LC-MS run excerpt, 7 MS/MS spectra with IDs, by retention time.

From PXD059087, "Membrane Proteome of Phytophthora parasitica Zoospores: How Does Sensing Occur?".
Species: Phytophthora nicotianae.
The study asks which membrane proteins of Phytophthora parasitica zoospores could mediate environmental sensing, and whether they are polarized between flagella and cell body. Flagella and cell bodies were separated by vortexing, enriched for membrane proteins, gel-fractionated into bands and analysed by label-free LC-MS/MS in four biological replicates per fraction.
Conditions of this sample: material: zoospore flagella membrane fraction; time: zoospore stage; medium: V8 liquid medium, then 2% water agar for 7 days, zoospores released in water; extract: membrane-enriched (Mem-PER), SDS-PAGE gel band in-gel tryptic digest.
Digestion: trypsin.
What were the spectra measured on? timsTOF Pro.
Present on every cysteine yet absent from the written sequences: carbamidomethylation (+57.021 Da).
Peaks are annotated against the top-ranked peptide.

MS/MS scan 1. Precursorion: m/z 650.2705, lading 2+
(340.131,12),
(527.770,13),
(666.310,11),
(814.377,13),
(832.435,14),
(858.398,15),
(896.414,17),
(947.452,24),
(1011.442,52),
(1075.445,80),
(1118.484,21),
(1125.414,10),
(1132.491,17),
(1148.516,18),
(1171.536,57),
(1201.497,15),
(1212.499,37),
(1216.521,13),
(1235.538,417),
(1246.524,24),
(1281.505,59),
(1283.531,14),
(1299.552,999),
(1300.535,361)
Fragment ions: y(5)+ 666.310, y(8)+ +DM[Oxidation]F 1075.445, y(9)+ +H 1212.499, b(3)+ +SHD 340.131, b(9)+ 1125.414, y(7)-CH4SO+ 896.414, y(8)-CH4SO+ 1011.442
ID: SHDM[Oxidation]FM[Oxidation]CALR (very likely, 90%)

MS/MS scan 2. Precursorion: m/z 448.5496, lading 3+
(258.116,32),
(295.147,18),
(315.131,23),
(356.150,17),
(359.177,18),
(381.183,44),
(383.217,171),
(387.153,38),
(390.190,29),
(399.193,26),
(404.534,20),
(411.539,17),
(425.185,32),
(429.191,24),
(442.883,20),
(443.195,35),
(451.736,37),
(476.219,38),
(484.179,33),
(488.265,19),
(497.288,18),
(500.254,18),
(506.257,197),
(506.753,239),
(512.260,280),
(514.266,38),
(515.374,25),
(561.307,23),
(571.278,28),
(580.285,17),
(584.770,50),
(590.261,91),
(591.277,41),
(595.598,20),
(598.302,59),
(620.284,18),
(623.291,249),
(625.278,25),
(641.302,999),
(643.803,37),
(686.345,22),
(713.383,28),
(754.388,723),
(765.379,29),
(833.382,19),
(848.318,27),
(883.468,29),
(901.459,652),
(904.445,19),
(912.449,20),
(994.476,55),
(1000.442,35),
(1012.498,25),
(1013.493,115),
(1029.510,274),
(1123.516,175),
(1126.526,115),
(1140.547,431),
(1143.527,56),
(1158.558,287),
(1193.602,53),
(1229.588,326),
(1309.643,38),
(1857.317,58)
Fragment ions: y(3)+ +AHR 383.217, y(4)+ +E 512.260, y(5)+ +E 641.302, y(6)+ +I 754.388, y(7)+ +F 901.459, y(8)+ +Q 1029.510, y(9)+ +E 1158.558, y(10)+ +A 1229.588, b(4)+ 315.131, b(5)+ +Q 443.195, b(6)+ +F 590.261, y(5)-H2O+ 623.291, y(8)-NH3+ 1012.498, y(8)-H2O++ 506.257, y(8)-NH3++ 506.753, y(9)-H2O+ 1140.547, y(9)-NH3++ 571.278, b(5)-H2O+ 425.185, AEQF internal 476.219
ID: GGAEQFIEEAHR (near certain, 99%)

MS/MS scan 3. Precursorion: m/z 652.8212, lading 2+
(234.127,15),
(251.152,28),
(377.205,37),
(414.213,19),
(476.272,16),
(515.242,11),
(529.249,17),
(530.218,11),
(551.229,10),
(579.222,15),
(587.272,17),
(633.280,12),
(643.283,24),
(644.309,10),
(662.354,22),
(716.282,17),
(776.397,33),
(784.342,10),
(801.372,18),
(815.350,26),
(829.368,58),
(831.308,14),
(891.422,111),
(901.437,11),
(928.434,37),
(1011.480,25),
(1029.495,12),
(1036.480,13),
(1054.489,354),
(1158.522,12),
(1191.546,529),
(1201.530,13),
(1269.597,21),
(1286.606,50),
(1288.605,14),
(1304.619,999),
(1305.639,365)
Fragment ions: y(3)+ +TEK 377.205, y(4)+ +V 476.272, y(5)+ +W 662.354, y(6)+ +N 776.397, y(7)+ +D 891.422, y(8)+ +Y 1054.489, y(9)+ +H 1191.546, b(2)+ +IH 251.152, b(3)+ +Y 414.213, b(4)+ +D 529.249, b(5)+ +N 643.283, b(6)+ +W 829.368, b(7)+ +V 928.434, b(8)+ +T 1029.495, b(8)++ 515.242, b(9)+ +E 1158.522, y(8)-H2O+ 1036.480, y(9)-H2O++ 587.272, b(8)-H2O+ 1011.480, a(6)+ 801.372, precursor-NH3++ 644.309, YDNW internal 579.222
ID: IHYDNWVTEK (near certain, 99%)

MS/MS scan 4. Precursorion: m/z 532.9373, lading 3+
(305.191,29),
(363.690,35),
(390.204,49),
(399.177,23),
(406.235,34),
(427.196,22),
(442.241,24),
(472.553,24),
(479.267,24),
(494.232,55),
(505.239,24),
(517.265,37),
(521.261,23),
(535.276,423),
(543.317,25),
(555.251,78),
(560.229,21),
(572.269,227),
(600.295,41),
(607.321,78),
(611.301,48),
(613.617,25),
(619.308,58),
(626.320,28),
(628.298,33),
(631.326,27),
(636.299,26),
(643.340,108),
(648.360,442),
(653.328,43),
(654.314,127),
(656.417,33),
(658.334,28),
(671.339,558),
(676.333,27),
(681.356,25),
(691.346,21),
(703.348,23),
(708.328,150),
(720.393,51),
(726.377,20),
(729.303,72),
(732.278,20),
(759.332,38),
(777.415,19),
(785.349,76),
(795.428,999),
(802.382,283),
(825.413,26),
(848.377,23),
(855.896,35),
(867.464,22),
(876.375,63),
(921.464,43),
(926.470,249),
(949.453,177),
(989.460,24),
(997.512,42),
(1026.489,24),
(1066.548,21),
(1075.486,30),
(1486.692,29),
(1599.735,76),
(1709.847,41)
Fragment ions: y(4)+ 406.235, y(5)+ +E 535.276, y(6)+ +I 648.360, y(7)+ +F 795.428, y(8)+ +M 926.470, b(5)+ 572.269, b(6)+ +V 671.339, b(7)+ +M 802.382, b(8)+ +F 949.453, y(5)-H2O+ 517.265, y(7)-H2O+ 777.415, b(6)-H2O+ 653.328, b(6)-NH3+ 654.314, b(7)-NH3+ 785.349, a(6)+ 643.340, FIE internal 390.204
ID: AKEENVMFIETSAK (very likely, 90%)

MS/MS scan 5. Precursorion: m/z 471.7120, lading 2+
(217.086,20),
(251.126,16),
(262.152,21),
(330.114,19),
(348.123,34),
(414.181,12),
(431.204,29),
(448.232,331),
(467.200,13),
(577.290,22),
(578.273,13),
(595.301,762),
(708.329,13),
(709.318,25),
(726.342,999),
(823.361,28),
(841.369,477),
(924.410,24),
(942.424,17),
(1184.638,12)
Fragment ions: y(2)+ +SR 262.152, y(3)+ +W 448.232, y(4)+ +F 595.301, y(5)+ +M 726.342, y(6)+ +D 841.369, b(3)+ +TDM 348.123, y(3)-NH3+ 431.204, y(4)-H2O+ 577.290, y(4)-NH3+ 578.273, y(5)-H2O+ 708.329, y(5)-NH3+ 709.318, y(6)-H2O+ 823.361, b(3)-H2O+ 330.114, precursor+ 942.424
ID: TDMFWSR (near certain, 99%)

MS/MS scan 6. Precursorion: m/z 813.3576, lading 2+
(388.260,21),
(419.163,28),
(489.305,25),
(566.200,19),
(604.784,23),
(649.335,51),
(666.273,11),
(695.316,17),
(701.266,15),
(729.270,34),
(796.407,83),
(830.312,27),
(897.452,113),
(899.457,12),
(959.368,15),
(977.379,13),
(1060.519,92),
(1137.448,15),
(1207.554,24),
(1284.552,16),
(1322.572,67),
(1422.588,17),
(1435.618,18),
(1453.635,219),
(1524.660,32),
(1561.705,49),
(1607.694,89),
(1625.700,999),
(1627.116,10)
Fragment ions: y(4)+ 388.260, y(5)+ +T 489.305, y(6)+ +C 649.335, y(7)+ +F 796.407, y(8)+ +T 897.452, y(9)+ +Y 1060.519, y(10)+ +M[Oxidation] 1207.554, y(11)+ +D 1322.572, y(12)+ +M 1453.635, y(13)+ +A 1524.660, b(4)+ 419.163, b(5)+ +M[Oxidation] 566.200, b(6)+ +Y 729.270, b(7)+ +T 830.312, b(8)+ +F 977.379, b(12)+ 1422.588, y(12)-H2O+ 1435.618, b(8)-H2O+ 959.368, a(6)+ 701.266, precursor+ 1625.700
ID: TAMDM[Oxidation]YTFCTALGK (near certain, 99%)

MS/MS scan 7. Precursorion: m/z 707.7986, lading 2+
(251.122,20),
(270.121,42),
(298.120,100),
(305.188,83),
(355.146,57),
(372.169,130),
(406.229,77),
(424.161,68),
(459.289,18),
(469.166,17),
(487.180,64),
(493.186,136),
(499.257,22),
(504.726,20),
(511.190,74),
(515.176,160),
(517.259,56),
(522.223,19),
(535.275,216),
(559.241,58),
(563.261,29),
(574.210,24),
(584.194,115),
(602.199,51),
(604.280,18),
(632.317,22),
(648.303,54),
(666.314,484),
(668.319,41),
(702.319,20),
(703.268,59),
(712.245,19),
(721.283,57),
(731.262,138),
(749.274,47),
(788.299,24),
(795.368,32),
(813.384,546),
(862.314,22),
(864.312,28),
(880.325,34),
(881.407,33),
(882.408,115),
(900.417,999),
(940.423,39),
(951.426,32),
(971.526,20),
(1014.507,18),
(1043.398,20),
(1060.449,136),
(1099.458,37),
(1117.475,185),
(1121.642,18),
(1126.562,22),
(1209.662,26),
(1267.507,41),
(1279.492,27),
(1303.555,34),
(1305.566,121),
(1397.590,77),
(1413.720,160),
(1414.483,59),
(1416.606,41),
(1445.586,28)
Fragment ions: y(3)+ +SAK 305.188, y(4)+ +T 406.229, y(5)+ +E 535.275, y(6)+ +M 666.314, y(7)+ +F 813.384, y(8)+ +S 900.417, y(9)+ +C 1060.449, y(10)+ +G 1117.475, y(10)++ 559.241, y(11)+ +W 1303.555, b(2)+ +[Gln->pyro-Glu]-QW 298.120, b(3)+ +G 355.146, b(4)+ +C 515.176, b(5)+ +S 602.199, b(6)+ +F 749.274, b(7)+ +M 880.325, y(5)-H2O+ 517.259, y(6)-H2O+ 648.303, y(7)-H2O+ 795.368, y(8)-H2O+ 882.408, y(9)-NH3++ 522.223, y(10)-H2O+ 1099.458, b(5)-H2O+ 584.194, b(6)-H2O+ 731.262, b(7)-H2O+ 862.314, a(2)+ 270.121, a(4)+ 487.180, a(5)+ 574.210, a(6)+ 721.283
ID: [Gln->pyro-Glu]-QWGCSFMETSAK (near certain, 99%)
Organism: Phytophthora nicotianae